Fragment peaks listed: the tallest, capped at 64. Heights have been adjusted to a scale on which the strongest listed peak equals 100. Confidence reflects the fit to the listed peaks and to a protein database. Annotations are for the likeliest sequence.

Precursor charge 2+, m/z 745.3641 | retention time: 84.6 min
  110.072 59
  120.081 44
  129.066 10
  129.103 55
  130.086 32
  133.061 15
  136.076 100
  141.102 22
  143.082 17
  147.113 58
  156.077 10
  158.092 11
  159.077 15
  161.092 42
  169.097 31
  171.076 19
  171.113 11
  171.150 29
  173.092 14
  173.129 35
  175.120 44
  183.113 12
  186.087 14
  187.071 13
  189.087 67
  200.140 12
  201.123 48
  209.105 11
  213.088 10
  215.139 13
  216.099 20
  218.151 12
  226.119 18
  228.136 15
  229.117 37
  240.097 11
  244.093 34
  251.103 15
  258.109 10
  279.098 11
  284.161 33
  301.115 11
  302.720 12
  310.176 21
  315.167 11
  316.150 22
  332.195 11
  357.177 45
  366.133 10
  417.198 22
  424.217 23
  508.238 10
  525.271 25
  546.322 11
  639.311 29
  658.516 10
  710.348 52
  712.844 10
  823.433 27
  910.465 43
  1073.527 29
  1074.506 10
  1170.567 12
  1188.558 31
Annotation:
  129.103 y1-H2O
  130.086 y1-NH3
  136.076 imm. Y
  147.113 y1
  158.092 int. AN-CO
  161.092 a2
  171.076 b2-H2O
  173.129 int. SI-CO
  183.113 int. SI-H2O
  186.087 int. AN
  189.087 b2
  201.123 int. SI
  216.099 int. NT
  229.117 int. ID
  251.103 int. YS
  279.098 int. DY
  284.161 b3-H2O
  310.176 y2
  316.150 int. SID
  366.133 int. DYS
  417.198 b4
  424.217 y3
  508.238 y4-NH3
  525.271 y4
  639.311 y5
  710.348 y6
  823.433 y7
  910.465 y8
  1073.527 y9
  1188.558 y10
Candidate sequences:
#1 TSIDYSIANTNYK, 99%
Modified residues: none; Formula: C65H100N16O24; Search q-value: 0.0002; Protein's organism: Caenorhabditis elegans; Residues whose order the peaks leave open: T1-S2

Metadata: Species in the dataset: Caenorhabditis elegans and Homo sapiens. The enzyme used for digestion was trypsin. Fragment spectra were generated by HCD and measured on Q Exactive HF.